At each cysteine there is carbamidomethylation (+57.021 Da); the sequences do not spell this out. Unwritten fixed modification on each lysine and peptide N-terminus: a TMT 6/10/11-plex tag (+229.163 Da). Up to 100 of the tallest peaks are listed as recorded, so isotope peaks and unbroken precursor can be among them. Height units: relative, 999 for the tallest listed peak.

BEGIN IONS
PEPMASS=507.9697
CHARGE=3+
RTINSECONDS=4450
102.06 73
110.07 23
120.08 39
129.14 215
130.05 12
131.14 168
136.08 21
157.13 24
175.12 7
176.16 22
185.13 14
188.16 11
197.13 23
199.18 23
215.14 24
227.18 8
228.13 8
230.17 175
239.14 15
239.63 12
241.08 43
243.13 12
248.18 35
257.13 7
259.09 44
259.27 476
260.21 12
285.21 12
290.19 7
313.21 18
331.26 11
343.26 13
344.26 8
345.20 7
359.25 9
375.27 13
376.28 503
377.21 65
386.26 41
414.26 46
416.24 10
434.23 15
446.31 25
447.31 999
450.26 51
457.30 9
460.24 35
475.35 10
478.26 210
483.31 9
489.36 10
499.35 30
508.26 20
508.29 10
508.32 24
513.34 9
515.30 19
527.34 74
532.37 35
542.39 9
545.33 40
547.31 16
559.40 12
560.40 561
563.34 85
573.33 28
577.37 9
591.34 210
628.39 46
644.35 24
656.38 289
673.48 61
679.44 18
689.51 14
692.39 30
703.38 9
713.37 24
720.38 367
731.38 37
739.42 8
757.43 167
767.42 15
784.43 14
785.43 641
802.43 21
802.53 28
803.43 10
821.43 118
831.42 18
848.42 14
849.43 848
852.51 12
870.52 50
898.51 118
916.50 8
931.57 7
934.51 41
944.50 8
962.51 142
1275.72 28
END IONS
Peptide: M[Oxidation]TLEEILAK (0.99)
Molecular formula: C62[13C]8H122N12[15N]2O20S
Calculated monoisotopic mass: 1520.8890 Da
Precursor mass error: -1.1 ppm
Bonds covered: 8 of 8
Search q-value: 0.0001
Measured neutral mass: 1520.887 Da
Annotated peaks:
- imm. E, 102.06
- reporter, 129.14
- reporter, 131.14
- LA-CO internal, 157.13
- LA internal, 185.13
- TL-H2O internal, 197.13
- IL-CO internal, 199.18
- TL internal, 215.14
- IL internal, 227.18
- whole tag, 230.17
- EE-H2O internal, 241.08
- LE internal, 243.13
- EE internal, 259.09
- y_1-NH3, 359.25
- y_1, 376.28
- b_1, 377.21
- b_2-CH4SO, 414.26
- y_2, 447.31
- a_2, 450.26
- b_2-H2O, 460.24
- b_2, 478.26
- b_3-CH4SO, 527.34
- y_3-H2O, 542.39
- y_3, 560.40
- a_3, 563.34
- b_3-H2O, 573.33
- b_3, 591.34
- b_4-CH4SO, 656.38
- y_4, 673.48
- a_4, 692.39
- b_4, 720.38
- b_5-CH4SO, 785.43
- y_5, 802.53
- a_5, 821.43
- b_5-H2O, 831.42
- b_5, 849.43
- b_6-CH4SO, 898.51
- y_6, 931.57
- a_6, 934.51
- b_6-H2O, 944.50
- b_6, 962.51

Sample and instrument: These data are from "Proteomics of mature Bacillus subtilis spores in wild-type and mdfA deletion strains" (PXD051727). Material from Bacillus subtilis PY79 was analysed. Conditions of this sample: strain: PY79; material: mature spores; extract: high pH reversed-phase peptide fraction; fraction: 4. The peptides result from digestion with trypsin. These spectra were measured on Orbitrap Fusion.